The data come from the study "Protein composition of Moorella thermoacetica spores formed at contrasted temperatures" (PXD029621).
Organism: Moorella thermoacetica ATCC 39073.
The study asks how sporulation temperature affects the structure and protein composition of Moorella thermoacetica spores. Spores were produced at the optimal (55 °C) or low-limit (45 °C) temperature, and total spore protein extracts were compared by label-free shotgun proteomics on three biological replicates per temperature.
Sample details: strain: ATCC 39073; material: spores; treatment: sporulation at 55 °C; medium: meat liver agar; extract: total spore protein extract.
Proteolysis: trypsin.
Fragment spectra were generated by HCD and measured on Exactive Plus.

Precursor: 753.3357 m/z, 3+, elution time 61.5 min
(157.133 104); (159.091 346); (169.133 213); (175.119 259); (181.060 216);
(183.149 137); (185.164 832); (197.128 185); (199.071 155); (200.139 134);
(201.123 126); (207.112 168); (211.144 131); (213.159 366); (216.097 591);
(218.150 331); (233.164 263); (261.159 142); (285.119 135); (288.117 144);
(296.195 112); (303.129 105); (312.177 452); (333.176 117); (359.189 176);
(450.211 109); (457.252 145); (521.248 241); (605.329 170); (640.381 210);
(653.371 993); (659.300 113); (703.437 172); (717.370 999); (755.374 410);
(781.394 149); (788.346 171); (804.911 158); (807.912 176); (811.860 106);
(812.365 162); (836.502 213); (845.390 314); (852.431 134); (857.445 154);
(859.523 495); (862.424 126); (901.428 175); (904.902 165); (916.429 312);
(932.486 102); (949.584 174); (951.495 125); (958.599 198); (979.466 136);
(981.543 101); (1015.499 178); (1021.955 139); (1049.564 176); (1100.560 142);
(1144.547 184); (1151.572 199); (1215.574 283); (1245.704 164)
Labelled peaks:
mz,ion
218.150,y2
333.176,y3
659.300,y5
788.346,y6
901.428,y7
1100.560,y9
811.860,y13²⁺
904.902,y14²⁺
1021.955,y16²⁺
216.097,b2
303.129,b3
200.139,y2-H2O
201.123,y2-NH3
199.071,b2-NH3
285.119,b3-H2O
159.091,immonium W
812.365,y13²⁺ isotope
Putative peptide: SQSFWDDEYAKIEYYDAK (99%)
Modified residues: none; Chemical formula: C104H140N22O35; Calculated monoisotopic mass: 2256.9851 Da; Precursor error: +0.1 ppm; Backbone bonds with an ion: 10 of 17; Observed mass: 2256.985 Da; Order not fixed by the main ion series: S1-Q2, D6-Y9, A10-K11, A17-K18
Looks chimeric with: ALKYEPFTVYTNLPVAGAM[Oxidation]R, 3+, precursor 753.07. Ions: y1 175.119, y4 450.211, y5 521.248, b5 605.329, y7 717.370, b9 1049.564